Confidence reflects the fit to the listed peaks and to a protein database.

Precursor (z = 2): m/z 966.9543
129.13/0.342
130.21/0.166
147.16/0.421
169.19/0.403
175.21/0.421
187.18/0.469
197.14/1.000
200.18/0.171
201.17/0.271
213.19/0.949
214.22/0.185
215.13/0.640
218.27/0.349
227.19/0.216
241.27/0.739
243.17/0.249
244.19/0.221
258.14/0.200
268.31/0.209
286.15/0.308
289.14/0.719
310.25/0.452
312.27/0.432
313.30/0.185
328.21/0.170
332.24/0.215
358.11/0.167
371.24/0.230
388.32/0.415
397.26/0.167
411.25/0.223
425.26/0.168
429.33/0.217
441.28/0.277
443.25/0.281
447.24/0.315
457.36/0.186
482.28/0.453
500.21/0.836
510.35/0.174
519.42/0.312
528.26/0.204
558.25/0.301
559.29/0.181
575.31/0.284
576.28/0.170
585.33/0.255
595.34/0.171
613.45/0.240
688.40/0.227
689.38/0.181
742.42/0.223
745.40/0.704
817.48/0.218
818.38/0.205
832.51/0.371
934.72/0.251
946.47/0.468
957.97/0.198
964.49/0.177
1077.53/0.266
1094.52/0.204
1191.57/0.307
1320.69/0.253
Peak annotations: 147.16 (y1 +K) | 218.27 (y2 +A) | 289.14 (y3 +A) | 388.32 (y4 +V) | 519.42 (y5 +M) | 745.40 (y7 +PE) | 832.51 (y8 +S) | 946.47 (y9 +N) | 1077.53 (y10 +M) | 1191.57 (y11 +N) | 1320.69 (y12 +E) | 215.13 (b2 +[+42.0106]-AT) | 328.21 (b3 +I) | 443.25 (b4 +D) | 500.21 (b5 +G) | 613.45 (b6 +L) | 742.42 (b7 +E) | 129.13 (y1-H2O) | 200.18 (y2-H2O) | 201.17 (y2-NH3) | 371.24 (y4-NH3) | 197.14 (b2-H2O) | 310.25 (b3-H2O) | 425.26 (b4-H2O) | 482.28 (b5-H2O) | 595.34 (b6-H2O) | 187.18 (a2) | 585.33 (a6) | 957.97 (p-H2O^2)
ID: [+42.0106]-ATIDGLENMNSPEMVAAK (medium, 80%) or anything else (very low, 20%)

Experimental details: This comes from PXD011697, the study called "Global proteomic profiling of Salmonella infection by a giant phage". Proteins were proteolysed with trypsin. Instrument = Orbitrap Fusion Lumos. Fragment m/z values are accurate only to about 0.5.